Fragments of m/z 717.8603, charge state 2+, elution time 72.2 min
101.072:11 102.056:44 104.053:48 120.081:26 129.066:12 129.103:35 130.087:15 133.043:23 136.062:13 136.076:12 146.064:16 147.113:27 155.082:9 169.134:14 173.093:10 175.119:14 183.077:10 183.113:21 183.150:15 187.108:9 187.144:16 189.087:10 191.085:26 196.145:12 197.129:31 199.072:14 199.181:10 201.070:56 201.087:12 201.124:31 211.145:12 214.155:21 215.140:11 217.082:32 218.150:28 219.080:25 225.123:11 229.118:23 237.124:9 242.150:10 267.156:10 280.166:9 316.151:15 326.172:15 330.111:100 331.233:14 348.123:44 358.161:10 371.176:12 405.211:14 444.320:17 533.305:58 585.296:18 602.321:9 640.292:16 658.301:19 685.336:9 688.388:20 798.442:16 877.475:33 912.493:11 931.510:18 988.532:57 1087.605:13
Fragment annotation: 147.113 -> y1 +K | 218.150 -> y2 +A | 331.233 -> y3 +I | 444.320 -> y4 +L | 688.388 -> y6 +ED | 931.510 -> y9 +GSV | 988.532 -> y10 +G | 1087.605 -> y11 +V | 219.080 -> b2 +MS | 348.123 -> b3 +E | 129.103 -> y1-H2O | 130.087 -> y1-NH3 | 201.124 -> y2-NH3 | 201.070 -> b2-H2O | 330.111 -> b3-H2O | 191.085 -> a2 | 187.108 -> int SV | 189.087 -> int SE-CO | 199.072 -> int SE-H2O | 217.082 -> int SE | 229.118 -> int EV | 316.151 -> int SEV | 358.161 -> int EDL | 102.056 -> immonium E | 104.053 -> immonium M
Leading candidate: MSEVGGSVEDLIAK, very high, 99%
Modifications: none | Matched intensity: 54% | Observed mass: 1433.706 Da

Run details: Species: Homo sapiens. Experimental condition: material: primary macrophages; treatment: uninfected; time: 6 h; extract: phosphopeptide enrichment (iron affinity); method: Q Exactive positive DDA top10 HCD, 110 min gradient. Ions fragmented via HCD.